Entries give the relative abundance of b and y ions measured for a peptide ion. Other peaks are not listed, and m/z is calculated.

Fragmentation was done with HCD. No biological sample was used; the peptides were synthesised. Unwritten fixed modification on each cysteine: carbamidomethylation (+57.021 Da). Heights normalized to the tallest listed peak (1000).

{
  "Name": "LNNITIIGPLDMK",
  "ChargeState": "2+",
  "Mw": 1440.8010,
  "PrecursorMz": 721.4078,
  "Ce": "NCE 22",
  "peaks": {"147.113": [30, "y1+"], "228.134": [240, "b2+"], "278.153": [83, "y2+"], "342.177": [423, "b3+"], "393.180": [34, "y3+"], "455.261": [353, "b4+"], "556.309": [108, "b5+"], "603.317": [124, "y5+"], "607.844": [12, "y11++"], "660.339": [725, "y6+"], "664.866": [16, "y12++"], "669.393": [145, "b6+"], "773.423": [529, "y7+"], "782.477": [121, "b7+"], "839.499": [47, "b8+"], "886.507": [248, "y8+"], "987.554": [1000, "y9+"], "1100.638": [107, "y10+"], "1164.662": [24, "b11+"], "1214.681": [140, "y11+"], "1295.703": [11, "b12+"]}
}

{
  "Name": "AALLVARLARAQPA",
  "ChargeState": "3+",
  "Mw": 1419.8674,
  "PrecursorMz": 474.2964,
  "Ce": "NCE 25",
  "peaks": {"143.081": [136, "b2+"], "187.108": [55, "y2+"], "256.166": [99, "b3+"], "348.232": [3, "b7++"], "369.250": [17, "b4+"], "441.767": [9, "y8++"], "477.286": [96, "y9++"], "526.820": [527, "y10++"], "539.355": [2, "b6+"], "542.305": [5, "y5+"], "553.861": [2, "b11++"], "583.362": [782, "y11++"], "613.342": [7, "y6+"], "617.891": [159, "b12++"], "639.904": [1000, "y12++"], "666.417": [2, "b13++"], "675.422": [206, "y13++"], "726.426": [7, "y7+"]}
}

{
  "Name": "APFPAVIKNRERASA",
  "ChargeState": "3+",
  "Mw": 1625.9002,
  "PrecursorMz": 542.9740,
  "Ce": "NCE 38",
  "peaks": {"169.097": [202, "b2+"], "316.166": [30, "b3+"], "402.210": [4, "y7++"], "404.225": [20, "y4+"], "413.218": [7, "b4+"], "466.257": [11, "y8++"], "522.799": [31, "y9++"], "533.268": [4, "y5+"], "572.333": [87, "y10++"], "607.852": [161, "y11++"], "612.348": [15, "b11++"], "656.378": [1000, "y12++"], "689.369": [4, "y6+"], "729.912": [314, "y13++"], "778.439": [56, "y14++"]}
}

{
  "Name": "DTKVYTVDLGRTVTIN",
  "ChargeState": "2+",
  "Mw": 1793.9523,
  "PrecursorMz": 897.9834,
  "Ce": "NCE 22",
  "peaks": {"133.061": [35, "y1+"], "217.082": [11, "b2+"], "246.145": [82, "y2+"], "345.177": [143, "b3+"], "347.193": [135, "y3+"], "444.245": [474, "b4+"], "446.261": [20, "y4+"], "547.309": [31, "y5+"], "607.309": [196, "b5+"], "675.357": [39, "b12++"], "703.410": [52, "y6+"], "708.356": [85, "b6+"], "724.891": [224, "b13++"], "760.431": [210, "y7+"], "775.415": [441, "b14++"], "789.946": [151, "y14++"], "807.425": [156, "b7+"], "831.957": [1000, "b15++"], "840.470": [526, "y15++"], "873.515": [226, "y8+"], "922.452": [170, "b8+"], "988.542": [256, "y9+"], "1035.536": [75, "b9+"], "1087.611": [129, "y10+"], "1092.557": [27, "b10+"], "1188.658": [213, "y11+"], "1248.658": [39, "b11+"], "1349.706": [16, "b12+"], "1351.722": [312, "y12+"], "1448.774": [102, "b13+"], "1450.790": [106, "y13+"], "1549.822": [31, "b14+"]}
}

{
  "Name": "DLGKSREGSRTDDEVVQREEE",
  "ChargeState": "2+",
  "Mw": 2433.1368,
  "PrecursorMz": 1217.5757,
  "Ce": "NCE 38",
  "peaks": {"229.118": [83, "b2+"], "501.267": [55, "b5+"], "562.247": [129, "y4+"], "594.310": [47, "b11++"], "651.823": [206, "b12++"], "657.368": [125, "b6+"], "690.305": [130, "y5+"], "709.337": [175, "b13++"], "786.410": [101, "b7+"], "789.374": [134, "y6+"], "824.874": [60, "y14++"], "843.432": [68, "b8+"], "888.442": [307, "y7+"], "930.464": [48, "b9+"], "936.956": [57, "b17++"], "1017.485": [1000, "y8+"], "1079.528": [76, "b19++"], "1132.512": [829, "y9+"], "1144.049": [169, "b20++"], "1160.062": [246, "y20++"], "1247.539": [105, "y10+"], "1302.640": [214, "b12+"], "1348.586": [75, "y11+"], "1417.667": [89, "b13+"]}
}

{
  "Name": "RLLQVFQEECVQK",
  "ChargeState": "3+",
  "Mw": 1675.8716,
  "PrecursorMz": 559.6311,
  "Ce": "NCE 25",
  "peaks": {"147.113": [73, "y1+"], "256.171": [116, "b4++"], "275.171": [54, "y2+"], "305.705": [97, "b5++"], "374.240": [20, "y3+"], "379.240": [54, "b6++"], "383.277": [73, "b3+"], "443.269": [12, "b7++"], "460.711": [33, "y7++"], "507.790": [36, "b8++"], "511.335": [470, "b4+"], "572.311": [36, "b9++"], "610.404": [1000, "b5+"], "663.313": [196, "y5+"], "757.472": [274, "b6+"], "792.356": [463, "y6+"], "885.531": [51, "b7+"], "920.414": [444, "y7+"], "1014.573": [16, "b8+"], "1067.483": [124, "y8+"], "1143.616": [16, "b9+"]}
}

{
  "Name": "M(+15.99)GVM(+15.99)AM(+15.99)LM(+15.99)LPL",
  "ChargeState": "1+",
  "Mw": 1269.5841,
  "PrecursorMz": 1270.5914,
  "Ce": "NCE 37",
  "peaks": {"205.064": [292, "b2+"], "229.155": [438, "y2+"], "304.133": [1000, "b3+"], "451.168": [628, "b4+"], "522.205": [476, "b5+"], "669.240": [257, "b6+"], "782.325": [214, "b7+"]}
}

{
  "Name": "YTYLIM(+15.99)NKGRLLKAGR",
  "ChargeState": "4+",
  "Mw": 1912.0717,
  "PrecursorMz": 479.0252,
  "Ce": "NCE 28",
  "peaks": {"175.119": [7, "y1+"], "232.140": [2, "y2+"], "265.118": [148, "b2+"], "303.178": [8, "y3+"], "420.584": [26, "y11+++"], "428.182": [6, "b3+"], "431.272": [19, "y4+"], "435.785": [34, "y8++"], "458.278": [160, "y12+++"], "495.973": [253, "y13+++"], "499.833": [14, "y9++"], "541.266": [3, "b4+"], "550.328": [1000, "y14+++"], "556.854": [45, "y10++"], "584.010": [494, "y15+++"], "630.372": [88, "y11++"], "657.441": [4, "y6+"], "686.914": [132, "y12++"], "743.456": [79, "y13++"], "824.988": [4, "y14++"]}
}

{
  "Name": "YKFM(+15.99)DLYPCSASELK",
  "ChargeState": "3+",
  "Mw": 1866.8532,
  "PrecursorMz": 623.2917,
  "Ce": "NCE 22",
  "peaks": {"147.113": [8, "y1+"], "260.197": [23, "y2+"], "292.166": [9, "b2+"], "351.152": [5, "b5++"], "407.694": [43, "b6++"], "446.216": [1000, "y8++"], "476.271": [8, "y4+"], "489.225": [103, "b7++"], "527.747": [72, "y9++"], "537.752": [16, "b8++"], "547.309": [26, "y5+"], "586.269": [9, "b4+"], "617.767": [5, "b9++"], "634.341": [77, "y6+"], "701.296": [30, "b5+"], "788.855": [5, "y13++"], "794.371": [65, "y7+"], "814.380": [241, "b6+"], "891.424": [652, "y8+"], "977.444": [374, "b7+"], "1054.487": [20, "y9+"]}
}

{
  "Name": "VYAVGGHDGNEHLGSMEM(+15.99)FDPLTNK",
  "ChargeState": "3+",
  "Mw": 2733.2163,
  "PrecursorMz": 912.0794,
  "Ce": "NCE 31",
  "peaks": {"147.113": [72, "y1+"], "261.156": [177, "y2+"], "263.139": [490, "b2+"], "334.176": [564, "b3+"], "344.187": [23, "y6++"], "362.203": [266, "y3+"], "433.245": [41, "b4+"], "475.287": [32, "y4+"], "572.340": [1000, "y5+"], "618.773": [197, "b12++"], "675.315": [44, "b13++"], "684.346": [37, "b7+"], "687.367": [61, "y6+"], "703.826": [44, "b14++"], "747.342": [42, "b15++"], "799.373": [93, "b8+"], "834.436": [60, "y7+"], "877.384": [61, "b17++"], "950.901": [85, "b18++"], "968.432": [41, "y17++"], "981.471": [35, "y8+"], "1081.949": [188, "b20++"], "1094.475": [35, "y19++"], "1099.480": [102, "b11+"], "1110.514": [58, "y9+"], "1122.986": [43, "y20++"], "1151.497": [162, "y21++"], "1201.031": [55, "y22++"], "1236.539": [135, "b12+"], "1236.550": [135, "y23++"], "1237.541": [57, "b23++"], "1241.554": [38, "y10+"], "1328.586": [29, "y11+"], "1385.608": [123, "y12+"], "1498.692": [33, "y13+"]}
}

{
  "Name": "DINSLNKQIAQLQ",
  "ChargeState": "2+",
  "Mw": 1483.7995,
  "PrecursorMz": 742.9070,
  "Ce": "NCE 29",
  "peaks": {"147.076": [790, "y1+"], "229.118": [137, "b2+"], "260.160": [1000, "y2+"], "343.161": [120, "b3+"], "388.219": [113, "y3+"], "393.211": [9, "b7++"], "430.193": [137, "b4+"], "457.241": [118, "b8++"], "459.256": [113, "y4+"], "513.783": [141, "b9++"], "543.277": [46, "b5+"], "549.301": [153, "b10++"], "572.340": [32, "y5+"], "613.330": [93, "b11++"], "628.852": [5, "y11++"], "657.320": [45, "b6+"], "669.872": [99, "b12++"], "700.399": [15, "y6+"], "785.415": [44, "b7+"], "828.494": [46, "y7+"], "913.474": [252, "b8+"], "942.537": [112, "y8+"], "1026.558": [251, "b9+"], "1055.621": [36, "y9+"], "1097.595": [207, "b10+"], "1142.653": [40, "y10+"], "1225.654": [164, "b11+"], "1256.696": [24, "y11+"], "1338.738": [43, "b12+"]}
}

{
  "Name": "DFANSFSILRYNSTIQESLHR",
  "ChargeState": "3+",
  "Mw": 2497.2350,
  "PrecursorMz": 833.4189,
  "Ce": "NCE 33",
  "peaks": {"175.119": [351, "y1+"], "263.103": [971, "b2+"], "312.178": [79, "y2+"], "334.140": [233, "b3+"], "385.201": [32, "y6++"], "425.262": [53, "y3+"], "441.743": [28, "y7++"], "448.183": [73, "b4+"], "512.294": [242, "y4+"], "535.215": [87, "b5+"], "641.337": [206, "y5+"], "752.387": [192, "y12++"], "758.365": [32, "b13++"], "769.395": [388, "y6+"], "808.929": [315, "y13++"], "865.471": [271, "y14++"], "882.479": [166, "y7+"], "908.987": [1000, "y15++"], "982.521": [751, "y16++"], "983.527": [318, "y8+"], "1026.037": [929, "y17++"], "1070.559": [95, "y9+"], "1083.059": [983, "y18++"], "1118.577": [789, "y19++"], "1151.584": [64, "b10+"], "1184.602": [67, "y10+"], "1347.665": [70, "y11+"]}
}

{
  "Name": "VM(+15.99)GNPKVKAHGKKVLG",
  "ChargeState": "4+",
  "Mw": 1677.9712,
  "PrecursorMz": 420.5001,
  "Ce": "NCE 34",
  "peaks": {"189.123": [922, "y2+"], "201.139": [37, "y6+++"], "247.111": [184, "b2+"], "288.192": [52, "y3+"], "301.205": [158, "y6++"], "369.735": [636, "y7++"], "405.253": [200, "y8++"], "416.287": [174, "y4+"], "418.175": [106, "b4+"], "421.275": [768, "y12+++"], "435.747": [43, "b8++"], "459.289": [105, "y13+++"], "464.603": [128, "b13+++"], "469.301": [304, "y9++"], "478.296": [357, "y14+++"], "497.626": [101, "b14+++"], "518.835": [415, "y10++"], "527.308": [1000, "y15+++"], "601.403": [404, "y6+"], "631.409": [989, "y12++"], "696.401": [175, "b13++"], "716.941": [78, "y14++"], "738.462": [198, "y7+"], "790.459": [59, "y15++"], "809.499": [139, "y8+"], "937.594": [115, "y9+"], "1036.663": [55, "y10+"]}
}

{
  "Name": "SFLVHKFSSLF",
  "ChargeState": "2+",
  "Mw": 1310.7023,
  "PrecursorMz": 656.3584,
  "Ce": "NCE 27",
  "peaks": {"166.086": [260, "y1+"], "235.108": [993, "b2+"], "279.170": [244, "y2+"], "348.192": [961, "b3+"], "366.202": [16, "y3+"], "433.232": [197, "y7++"], "447.260": [164, "b4+"], "453.234": [31, "y4+"], "473.761": [56, "b8++"], "482.766": [225, "y8++"], "517.277": [99, "b9++"], "539.308": [480, "y9++"], "573.819": [446, "b10++"], "584.319": [193, "b5+"], "600.303": [45, "y5+"], "612.842": [88, "y10++"], "712.414": [114, "b6+"], "728.398": [366, "y6+"], "859.482": [136, "b7+"], "865.457": [1000, "y7+"], "946.515": [162, "b8+"], "964.525": [479, "y8+"], "1033.547": [121, "b9+"], "1077.609": [184, "y9+"], "1146.631": [104, "b10+"]}
}